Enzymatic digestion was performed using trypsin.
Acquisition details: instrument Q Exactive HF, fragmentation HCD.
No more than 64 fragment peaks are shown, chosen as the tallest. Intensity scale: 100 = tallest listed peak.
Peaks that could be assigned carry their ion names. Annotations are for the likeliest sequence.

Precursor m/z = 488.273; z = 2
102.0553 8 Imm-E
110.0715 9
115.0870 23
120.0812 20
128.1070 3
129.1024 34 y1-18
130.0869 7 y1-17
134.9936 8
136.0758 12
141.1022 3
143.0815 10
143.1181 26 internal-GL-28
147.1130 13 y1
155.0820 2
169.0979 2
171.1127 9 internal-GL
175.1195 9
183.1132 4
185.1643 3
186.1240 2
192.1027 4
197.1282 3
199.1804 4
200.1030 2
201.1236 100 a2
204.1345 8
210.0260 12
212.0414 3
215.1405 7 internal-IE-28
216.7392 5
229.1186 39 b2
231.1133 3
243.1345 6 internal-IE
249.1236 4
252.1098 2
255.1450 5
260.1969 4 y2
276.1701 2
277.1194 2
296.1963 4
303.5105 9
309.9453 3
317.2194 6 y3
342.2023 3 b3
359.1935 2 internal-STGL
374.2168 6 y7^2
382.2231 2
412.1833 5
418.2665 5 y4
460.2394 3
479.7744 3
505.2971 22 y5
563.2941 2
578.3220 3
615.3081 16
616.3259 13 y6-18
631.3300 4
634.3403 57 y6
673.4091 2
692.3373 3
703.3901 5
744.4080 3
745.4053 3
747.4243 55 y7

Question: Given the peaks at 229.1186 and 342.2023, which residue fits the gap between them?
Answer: A residue mass of 113.0841, that of leucine or isoleucine (L/I), matches the observed gap of 113.0837.

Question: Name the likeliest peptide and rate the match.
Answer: DLIESTGLK (prob. 99%)

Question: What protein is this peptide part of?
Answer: CTP synthase (pyrG, A0ABT6TRC5, Cohnella hashimotonis), residues 472 to 480.

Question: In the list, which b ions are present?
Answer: b2 and b3.